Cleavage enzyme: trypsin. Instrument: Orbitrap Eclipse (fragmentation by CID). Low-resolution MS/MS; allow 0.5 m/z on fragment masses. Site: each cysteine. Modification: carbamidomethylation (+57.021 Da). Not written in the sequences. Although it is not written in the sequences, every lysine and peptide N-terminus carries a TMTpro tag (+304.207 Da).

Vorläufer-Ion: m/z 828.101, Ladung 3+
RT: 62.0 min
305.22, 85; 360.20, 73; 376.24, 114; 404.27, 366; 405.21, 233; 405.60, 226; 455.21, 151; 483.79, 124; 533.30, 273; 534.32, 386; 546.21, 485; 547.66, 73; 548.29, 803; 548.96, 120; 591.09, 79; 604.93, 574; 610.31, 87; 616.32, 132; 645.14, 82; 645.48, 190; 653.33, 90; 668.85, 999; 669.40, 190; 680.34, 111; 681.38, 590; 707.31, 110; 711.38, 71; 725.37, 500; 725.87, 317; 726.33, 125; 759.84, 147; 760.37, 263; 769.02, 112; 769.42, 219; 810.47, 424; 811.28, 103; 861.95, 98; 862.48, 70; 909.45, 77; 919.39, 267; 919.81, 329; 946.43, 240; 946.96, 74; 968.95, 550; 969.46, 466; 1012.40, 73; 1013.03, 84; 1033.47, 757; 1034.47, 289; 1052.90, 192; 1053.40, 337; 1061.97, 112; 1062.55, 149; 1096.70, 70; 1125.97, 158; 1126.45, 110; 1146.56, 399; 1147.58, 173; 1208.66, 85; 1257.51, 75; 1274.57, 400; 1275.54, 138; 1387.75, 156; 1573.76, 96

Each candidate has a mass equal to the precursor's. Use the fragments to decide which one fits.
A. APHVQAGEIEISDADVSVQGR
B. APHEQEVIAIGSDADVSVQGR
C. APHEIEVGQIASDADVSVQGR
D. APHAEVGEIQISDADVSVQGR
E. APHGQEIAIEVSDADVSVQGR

D fits best. Count of matched b and y ions: 23 for A, 22 for B, 17 for C, 31 for D and 17 for E.

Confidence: 99%
Fragment matches: 360.20 (y3); 546.21 (y5); 645.48 (y6); 760.37 (y7); 946.43 (y9); 1033.47 (y10); 1146.56 (y11); 1274.57 (y12); 1387.75 (y13); 1573.76 (y15); 376.24 (b1); 610.31 (b3); 681.38 (b4); 810.47 (b5); 405.60 (b5^2+); 909.45 (b6); 483.79 (b7^2+); 548.29 (b8^2+); 1208.66 (b9); 604.93 (b9^2+); 668.85 (b10^2+); 725.37 (b11^2+); 769.42 (b12^2+); 861.95 (b14^2+); 919.81 (b15^2+); 968.95 (b16^2+); 1012.40 (b17^2+); 1061.97 (b18^2+); 1125.97 (b19^2+); 1257.51 (y12-17); 759.84 (b12-18^2+); 455.21 (b6^2+ or b2-18); 811.28 (b5 M+1); 1034.47 (y10 M+1); 1147.58 (y11 M+1); 1275.54 (y12 M+1)